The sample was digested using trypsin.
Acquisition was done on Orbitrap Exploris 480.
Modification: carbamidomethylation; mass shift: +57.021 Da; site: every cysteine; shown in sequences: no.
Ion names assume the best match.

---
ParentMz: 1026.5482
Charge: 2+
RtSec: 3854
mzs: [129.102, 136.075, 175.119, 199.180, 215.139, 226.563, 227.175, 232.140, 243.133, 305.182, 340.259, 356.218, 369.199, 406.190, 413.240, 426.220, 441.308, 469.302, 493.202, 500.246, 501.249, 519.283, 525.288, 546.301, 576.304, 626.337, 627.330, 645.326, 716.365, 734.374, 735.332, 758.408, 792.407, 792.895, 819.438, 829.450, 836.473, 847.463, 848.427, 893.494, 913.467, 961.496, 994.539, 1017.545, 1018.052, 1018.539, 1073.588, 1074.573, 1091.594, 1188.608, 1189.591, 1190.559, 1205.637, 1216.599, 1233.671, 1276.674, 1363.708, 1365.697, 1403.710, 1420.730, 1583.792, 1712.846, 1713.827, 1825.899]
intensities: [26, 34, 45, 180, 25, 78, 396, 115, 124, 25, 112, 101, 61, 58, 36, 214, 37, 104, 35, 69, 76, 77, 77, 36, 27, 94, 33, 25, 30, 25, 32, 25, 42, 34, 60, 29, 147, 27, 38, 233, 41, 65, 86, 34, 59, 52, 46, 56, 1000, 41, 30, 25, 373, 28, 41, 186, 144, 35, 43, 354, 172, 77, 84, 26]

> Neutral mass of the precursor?
2051.082 Da, obtained as 2 × (m/z − 1.00728).

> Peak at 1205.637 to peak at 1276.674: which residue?
The interval measures 71.037 and matches alanine (A), residue mass 71.037.

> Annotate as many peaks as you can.
136.075 (imm. Y); 175.119 (y1); 199.180 (a2); 215.139 (LT internal); 227.175 (b2); 232.140 (y2); 243.133 (LE internal); 340.259 (b3); 356.218 (LLE internal); 369.199 (y3); 426.220 (y4); 441.308 (a4); 469.302 (b4); 519.283 (LLEY internal); 525.288 (y5); 546.301 (y11²⁺); 626.337 (y6); 758.408 (b7-H2O); 819.438 (y8-NH3); 829.450 (b8-H2O); 836.473 (y8); 847.463 (b8); 893.494 (y9); 913.467 (y18²⁺); 961.496 (b9); 994.539 (y10); 1017.545 (precursor-H2O²⁺); 1018.052 (precursor-H2O²⁺ 13C); 1073.588 (y11-H2O); 1074.573 (y11-NH3); 1091.594 (y11); 1188.608 (y12-NH3); 1205.637 (y12); 1276.674 (y13); 1363.708 (y14); 1403.710 (y15-NH3); 1420.730 (y15); 1583.792 (y16); 1712.846 (y17)

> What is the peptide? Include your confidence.
ILLEYGSANPTGPLTVGHGR
Confidence: high, 99%